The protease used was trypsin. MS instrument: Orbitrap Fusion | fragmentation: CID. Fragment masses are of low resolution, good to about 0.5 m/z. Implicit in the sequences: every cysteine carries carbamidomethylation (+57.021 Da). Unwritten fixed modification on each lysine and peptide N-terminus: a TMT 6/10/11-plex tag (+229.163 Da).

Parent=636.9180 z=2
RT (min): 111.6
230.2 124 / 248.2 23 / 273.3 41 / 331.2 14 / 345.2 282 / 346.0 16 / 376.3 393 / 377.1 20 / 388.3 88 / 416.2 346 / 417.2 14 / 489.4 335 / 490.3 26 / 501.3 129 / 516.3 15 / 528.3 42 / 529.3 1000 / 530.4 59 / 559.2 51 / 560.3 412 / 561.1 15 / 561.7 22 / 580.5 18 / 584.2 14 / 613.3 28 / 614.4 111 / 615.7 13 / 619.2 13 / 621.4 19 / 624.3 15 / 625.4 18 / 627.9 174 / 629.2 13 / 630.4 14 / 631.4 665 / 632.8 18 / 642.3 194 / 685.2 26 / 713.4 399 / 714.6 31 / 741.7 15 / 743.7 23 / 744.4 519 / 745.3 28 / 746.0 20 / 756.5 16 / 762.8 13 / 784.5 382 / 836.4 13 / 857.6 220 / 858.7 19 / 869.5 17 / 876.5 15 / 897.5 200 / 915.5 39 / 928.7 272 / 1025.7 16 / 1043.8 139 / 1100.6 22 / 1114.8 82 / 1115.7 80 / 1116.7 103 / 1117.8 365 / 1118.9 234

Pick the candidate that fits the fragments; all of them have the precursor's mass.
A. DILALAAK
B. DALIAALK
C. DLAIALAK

B; DALIAALK. b and y ions with a match: 6 for A, 14 for B and 10 for C.

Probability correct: 0.99
Peaks accounted for:
  376.3 y1
  489.4 y2
  560.3 y3
  631.4 y4
  744.4 y5
  857.6 y6
  928.7 y7
  345.2 b1
  416.2 b2
  529.3 b3
  642.3 b4
  713.4 b5
  784.5 b6
  897.5 b7
  613.3 y4-H2O
  388.3 a2
  501.3 a3
  614.4 y4-NH3 or a4
  627.9 precursor-H2O 2+
  377.1 y1 iso1
  417.2 b2 iso1
  490.3 y2 iso1
  530.4 b3 iso1
  745.3 y5 iso1
  858.7 y6 iso1